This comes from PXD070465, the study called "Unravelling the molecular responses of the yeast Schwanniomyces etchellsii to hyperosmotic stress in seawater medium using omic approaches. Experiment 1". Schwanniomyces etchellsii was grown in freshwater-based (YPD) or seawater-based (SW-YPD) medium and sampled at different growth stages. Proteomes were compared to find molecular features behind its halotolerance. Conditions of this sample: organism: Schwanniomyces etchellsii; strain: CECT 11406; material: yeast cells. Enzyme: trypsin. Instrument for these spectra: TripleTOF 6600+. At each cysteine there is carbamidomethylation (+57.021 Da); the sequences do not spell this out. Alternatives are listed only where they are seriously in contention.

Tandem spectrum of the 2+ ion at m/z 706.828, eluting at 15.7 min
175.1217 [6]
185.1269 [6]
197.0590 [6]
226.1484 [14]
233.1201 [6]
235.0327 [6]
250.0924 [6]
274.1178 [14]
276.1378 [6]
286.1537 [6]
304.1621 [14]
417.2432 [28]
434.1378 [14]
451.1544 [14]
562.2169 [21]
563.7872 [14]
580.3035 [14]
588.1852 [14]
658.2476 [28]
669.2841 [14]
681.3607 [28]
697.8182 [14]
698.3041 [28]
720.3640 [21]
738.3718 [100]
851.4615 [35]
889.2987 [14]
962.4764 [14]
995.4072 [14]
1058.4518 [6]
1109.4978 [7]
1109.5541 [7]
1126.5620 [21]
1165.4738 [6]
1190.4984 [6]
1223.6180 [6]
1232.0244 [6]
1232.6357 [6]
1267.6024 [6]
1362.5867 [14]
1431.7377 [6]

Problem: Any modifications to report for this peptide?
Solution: Yes. On the peptide: oxidation on M4.

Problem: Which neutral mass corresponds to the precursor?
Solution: M = (m/z − 1.00728) × 2 = 1411.641 Da.

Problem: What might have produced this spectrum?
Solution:
1) GNDM[Oxidation]QIGTYIER | 99%

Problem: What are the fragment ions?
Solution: y6 (738.3718), y7 (851.4615), y3 (417.2432), b6-NH3 (658.2476), y5 (681.3607), precursor-NH3^2+ (698.3041), y6-H2O (720.3640), y9 (1126.5620), y2 (304.1621), b4 (434.1378), y9^2+ (563.7872), y4 (580.3035), precursor-H2O^2+ (697.8182), y8-NH3 (962.4764), b10 (1109.4978), y1 (175.1217), y2-H2O (286.1537)

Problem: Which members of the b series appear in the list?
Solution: b4 and b10.

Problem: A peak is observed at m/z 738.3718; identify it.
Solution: The peak at m/z 738.3718 is the ion y6, which here means the last 6 residues (GTYIER), charge 1+.